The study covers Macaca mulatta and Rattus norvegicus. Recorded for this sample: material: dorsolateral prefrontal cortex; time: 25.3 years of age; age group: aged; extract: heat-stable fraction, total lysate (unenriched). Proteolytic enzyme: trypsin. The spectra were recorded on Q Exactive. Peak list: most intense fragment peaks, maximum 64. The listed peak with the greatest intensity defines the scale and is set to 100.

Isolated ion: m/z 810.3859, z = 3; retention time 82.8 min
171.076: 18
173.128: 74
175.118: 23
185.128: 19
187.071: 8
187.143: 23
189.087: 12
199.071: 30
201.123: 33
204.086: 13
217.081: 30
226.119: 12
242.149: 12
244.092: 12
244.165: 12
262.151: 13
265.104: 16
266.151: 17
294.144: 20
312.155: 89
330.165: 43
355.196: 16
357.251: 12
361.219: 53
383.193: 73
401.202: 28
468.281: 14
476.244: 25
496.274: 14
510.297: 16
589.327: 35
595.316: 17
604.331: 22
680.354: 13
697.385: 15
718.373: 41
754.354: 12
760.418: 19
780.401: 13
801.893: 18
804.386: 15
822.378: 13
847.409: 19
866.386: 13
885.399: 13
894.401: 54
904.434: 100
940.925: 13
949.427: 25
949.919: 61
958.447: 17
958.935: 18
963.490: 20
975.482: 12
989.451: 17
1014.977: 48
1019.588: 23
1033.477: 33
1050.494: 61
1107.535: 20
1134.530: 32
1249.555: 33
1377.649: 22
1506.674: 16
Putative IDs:
1. ESLALQGSHEKDTEGEELDVSR - 99%
Mods: none; Elemental formula: C99H161N29O42; Calculated monoisotopic mass: 2428.1354 Da; Neutral mass: 2428.136 Da
Assignments: [(175.118, "y1 +R"), (262.151, "y2 +S"), (361.219, "y3 +V"), (476.244, "y4 +D"), (589.327, "y5 +L"), (718.373, "y6 +E"), (847.409, "y7 +E"), (904.434, "y8 +G"), (1033.477, "y9 +E"), (1134.530, "y10 +T"), (1249.555, "y11 +D"), (1377.649, "y12 +K"), (1506.674, "y13 +E"), (822.378, "y14^2+ +H"), (894.401, "y16^2+ +GS"), (958.447, "y17^2+ +Q"), (1014.977, "y18^2+ +L"), (1050.494, "y19^2+ +A"), (217.081, "b2 +ES"), (330.165, "b3 +L"), (401.202, "b4 +A"), (885.399, "y16-H2O^2+"), (949.427, "y17-H2O^2+"), (949.919, "y17-NH3^2+"), (199.071, "b2-H2O"), (312.155, "b3-H2O"), (383.193, "b4-H2O"), (496.274, "b5-H2O"), (754.354, "b14-H2O^2+"), (189.087, "a2"), (804.386, "precursor-H2O^3+"), (173.128, "internal SL-CO"), (185.128, "internal LA"), (187.071, "internal EG"), (201.123, "internal SL"), (242.149, "internal LQ")]